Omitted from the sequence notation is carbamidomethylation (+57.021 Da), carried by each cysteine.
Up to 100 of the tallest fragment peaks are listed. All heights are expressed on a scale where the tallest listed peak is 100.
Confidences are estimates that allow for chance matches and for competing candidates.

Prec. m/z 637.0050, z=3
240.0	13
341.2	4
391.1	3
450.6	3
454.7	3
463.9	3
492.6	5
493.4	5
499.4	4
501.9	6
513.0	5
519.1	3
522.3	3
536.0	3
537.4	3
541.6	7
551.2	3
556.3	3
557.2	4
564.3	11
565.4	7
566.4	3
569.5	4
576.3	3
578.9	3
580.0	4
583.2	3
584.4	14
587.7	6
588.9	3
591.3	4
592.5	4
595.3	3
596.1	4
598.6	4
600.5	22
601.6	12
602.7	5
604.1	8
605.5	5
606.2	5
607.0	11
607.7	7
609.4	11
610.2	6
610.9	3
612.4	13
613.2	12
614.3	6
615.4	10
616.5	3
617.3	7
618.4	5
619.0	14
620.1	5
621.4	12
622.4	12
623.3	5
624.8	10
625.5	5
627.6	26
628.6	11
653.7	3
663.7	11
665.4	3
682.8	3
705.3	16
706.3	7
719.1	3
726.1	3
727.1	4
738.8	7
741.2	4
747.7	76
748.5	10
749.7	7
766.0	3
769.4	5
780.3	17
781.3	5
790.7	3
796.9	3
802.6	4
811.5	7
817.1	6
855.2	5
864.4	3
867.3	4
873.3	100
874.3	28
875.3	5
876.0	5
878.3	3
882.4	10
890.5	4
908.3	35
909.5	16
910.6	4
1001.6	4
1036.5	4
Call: SAEKPAPVQKPAPSSSAEK (0.99)
Modified residues: none
Intensity explained: 38%
Backbone bonds with an ion: 7 of 18
Source protein: Protein SPIRAL1-like 3 (Os12g0502000, Q2QQ99)
Protein positions: 26-44
Order not shown by the fragments: S1-K4, P5-A6, P7-V8, P11-A12, P13-E18
Explained peaks:
* 584.4 = y17+++ or b6+
* 663.7 = y13++
* 705.3 = y7+
* 706.3 = y7+ isotope
* 747.7 = y15++
* 780.3 = b8+
* 781.3 = b8+ isotope
* 873.3 = y9+
* 874.3 = y9+ isotope
* 882.4 = b18++
* 908.3 = b9+
* 1036.5 = b10+

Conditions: The sample is from Oryza sativa. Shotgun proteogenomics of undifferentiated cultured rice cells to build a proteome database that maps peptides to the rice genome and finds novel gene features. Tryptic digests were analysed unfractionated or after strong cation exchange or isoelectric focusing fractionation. The sample: material: undifferentiated cultured cells; extract: tryptic digest; fraction: IEF fraction 4. Proteins were cut into peptides with trypsin. For these measurements the instrument was LTQ Orbitrap. MS2 resolution: low (0.5 m/z tolerance).